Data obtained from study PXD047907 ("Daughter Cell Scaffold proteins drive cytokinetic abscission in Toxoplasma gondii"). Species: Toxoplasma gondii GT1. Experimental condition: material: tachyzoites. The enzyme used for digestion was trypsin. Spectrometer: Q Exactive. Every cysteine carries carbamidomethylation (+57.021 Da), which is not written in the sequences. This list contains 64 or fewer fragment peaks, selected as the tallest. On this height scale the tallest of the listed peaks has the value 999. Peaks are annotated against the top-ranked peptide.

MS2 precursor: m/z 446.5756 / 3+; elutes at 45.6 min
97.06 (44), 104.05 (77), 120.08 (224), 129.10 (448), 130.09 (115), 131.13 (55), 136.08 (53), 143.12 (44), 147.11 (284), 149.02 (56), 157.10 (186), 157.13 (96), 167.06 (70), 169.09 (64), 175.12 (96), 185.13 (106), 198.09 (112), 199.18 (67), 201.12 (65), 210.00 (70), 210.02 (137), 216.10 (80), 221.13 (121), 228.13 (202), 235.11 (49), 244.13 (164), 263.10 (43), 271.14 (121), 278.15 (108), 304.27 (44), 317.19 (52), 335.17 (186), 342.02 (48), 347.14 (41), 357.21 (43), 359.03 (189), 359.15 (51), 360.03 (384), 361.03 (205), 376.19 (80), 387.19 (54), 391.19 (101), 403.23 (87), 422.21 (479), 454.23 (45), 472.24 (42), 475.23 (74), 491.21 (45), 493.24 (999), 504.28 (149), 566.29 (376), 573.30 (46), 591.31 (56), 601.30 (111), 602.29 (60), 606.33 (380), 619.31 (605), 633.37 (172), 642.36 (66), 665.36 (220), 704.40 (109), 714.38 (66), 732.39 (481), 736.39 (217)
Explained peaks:
147.11  y1+ +K
278.15  y2+ +M
335.17  y3+ +G
422.21  y4+ +S
493.24  y5+ +A
606.33  y6+ +I
244.13  b2+ +KD
391.19  b3+ +F
504.28  b4+ +L
619.31  b5+ +D
732.39  b6+ +I
129.10  y1-H2O+
130.09  y1-NH3+
475.23  y5-H2O+
601.30  b5-H2O+
714.38  b6-H2O+
591.31  a5+
704.40  a6+
157.13  int(IA-CO)
185.13  int(IA)
198.09  int(ASG-H2O)
216.10  int(ASG)
235.11  int(DF-CO)
263.10  int(DF)
347.14  int(ASGM)
376.19  int(DFL)
491.21  int(DFLD)
104.05  Imm-M
120.08  Imm-F
Shortlist: {"KDFLDIIASGMK": "99%"}
PTMs: none
Explained intensity: 60%
Bond coverage: 10 of 11
Measured neutral mass: 1336.705 Da
Order taken from the database: K1-D2